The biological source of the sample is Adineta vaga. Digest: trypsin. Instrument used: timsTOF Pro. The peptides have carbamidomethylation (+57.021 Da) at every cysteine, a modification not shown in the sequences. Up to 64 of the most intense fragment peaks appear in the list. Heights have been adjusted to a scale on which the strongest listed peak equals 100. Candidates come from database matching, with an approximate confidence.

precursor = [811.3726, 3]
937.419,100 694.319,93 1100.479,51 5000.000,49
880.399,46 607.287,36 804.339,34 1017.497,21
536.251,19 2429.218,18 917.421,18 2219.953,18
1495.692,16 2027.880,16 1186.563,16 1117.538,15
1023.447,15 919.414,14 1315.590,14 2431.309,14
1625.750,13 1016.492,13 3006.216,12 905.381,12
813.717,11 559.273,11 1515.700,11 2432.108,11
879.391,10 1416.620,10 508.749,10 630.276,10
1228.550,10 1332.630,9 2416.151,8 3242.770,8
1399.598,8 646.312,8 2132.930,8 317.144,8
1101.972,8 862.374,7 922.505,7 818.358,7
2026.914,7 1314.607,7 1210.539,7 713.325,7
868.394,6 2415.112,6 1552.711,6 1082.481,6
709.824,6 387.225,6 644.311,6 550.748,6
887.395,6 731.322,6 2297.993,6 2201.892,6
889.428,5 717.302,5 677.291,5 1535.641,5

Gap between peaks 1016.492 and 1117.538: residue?
gap=101.046; residue=threonine (T); residue mass=101.048

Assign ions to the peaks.
317.14 = internal TSQ, 387.23 = b4, 536.25 = y4, 550.75 = y9(2+), 607.29 = y5, 630.28 = internal PCCIV, 644.31 = b6, 677.29 = y6-NH3, 694.32 = y6, 731.32 = internal PCCIVT, 804.34 = b7, 880.40 = y7, 889.43 = a8, 917.42 = b8, 919.41 = y8-H2O, 937.42 = y8, 1016.49 = b9, 1023.45 = y17(2+), 1082.48 = y9-H2O, 1100.48 = y9, 1101.97 = y19-NH3(2+), 1117.54 = b10, 1186.56 = b11-H2O, 1210.54 = y10-H2O, 1228.55 = y10, 1314.61 = b12-H2O, 1332.63 = b12, 1399.60 = y12-NH3, 1416.62 = y12, 1495.69 = b13, 1515.70 = y13, 1552.71 = b14, 2027.88 = y17-H2O, 2132.93 = y18, 2219.95 = y19, 2432.11 = parent

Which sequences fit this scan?
LVSSPCCIVTSQYGWSATMER [0.99]

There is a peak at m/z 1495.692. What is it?
The ion at m/z 1495.692 is b13, corresponding to the first 13 residues (LVSSPCCIVTSQY), charge 1+.

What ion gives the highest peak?
The identity of the m/z 937.419 peak is y8: the last 8 residues (GWSATMER), charge 1+.

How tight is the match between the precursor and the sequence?
m/z (calc) = 811.3730; error = -0.4 ppm.

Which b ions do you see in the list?
b4, b6, b7, b8, b9, b10, b12, b13 and b14.